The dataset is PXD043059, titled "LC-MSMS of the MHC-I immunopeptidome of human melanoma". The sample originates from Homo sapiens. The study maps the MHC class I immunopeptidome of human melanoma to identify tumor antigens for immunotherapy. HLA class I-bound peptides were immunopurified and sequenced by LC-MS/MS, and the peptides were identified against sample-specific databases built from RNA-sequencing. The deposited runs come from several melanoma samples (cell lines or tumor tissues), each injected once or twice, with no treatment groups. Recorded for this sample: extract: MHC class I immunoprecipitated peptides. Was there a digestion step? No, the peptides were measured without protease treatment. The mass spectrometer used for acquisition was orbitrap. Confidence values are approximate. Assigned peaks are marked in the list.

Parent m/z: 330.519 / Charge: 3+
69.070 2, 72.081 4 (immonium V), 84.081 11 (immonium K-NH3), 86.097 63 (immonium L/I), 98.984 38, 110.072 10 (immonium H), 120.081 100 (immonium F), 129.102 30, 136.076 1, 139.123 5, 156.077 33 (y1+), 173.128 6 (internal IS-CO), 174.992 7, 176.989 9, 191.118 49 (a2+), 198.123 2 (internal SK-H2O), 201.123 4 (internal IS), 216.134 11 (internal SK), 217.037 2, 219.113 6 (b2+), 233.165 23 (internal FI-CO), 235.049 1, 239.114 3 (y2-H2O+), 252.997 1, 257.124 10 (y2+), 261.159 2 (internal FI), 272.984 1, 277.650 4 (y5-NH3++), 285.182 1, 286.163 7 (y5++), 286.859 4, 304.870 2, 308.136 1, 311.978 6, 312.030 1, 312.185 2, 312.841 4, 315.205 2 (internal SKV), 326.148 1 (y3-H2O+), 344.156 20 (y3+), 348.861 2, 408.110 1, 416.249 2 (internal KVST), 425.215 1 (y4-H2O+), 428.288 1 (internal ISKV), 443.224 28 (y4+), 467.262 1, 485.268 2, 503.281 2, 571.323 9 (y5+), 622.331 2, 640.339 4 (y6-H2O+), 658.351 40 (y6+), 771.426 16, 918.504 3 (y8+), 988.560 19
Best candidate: AFISKVSTH
Conf.: high
Elemental formula: C45H72N12O13; Explained intensity: 74%; From protein: Protein ecdysoneless homolog (ECD, O95905); Position in protein: 459-467; Taxon: Homo sapiens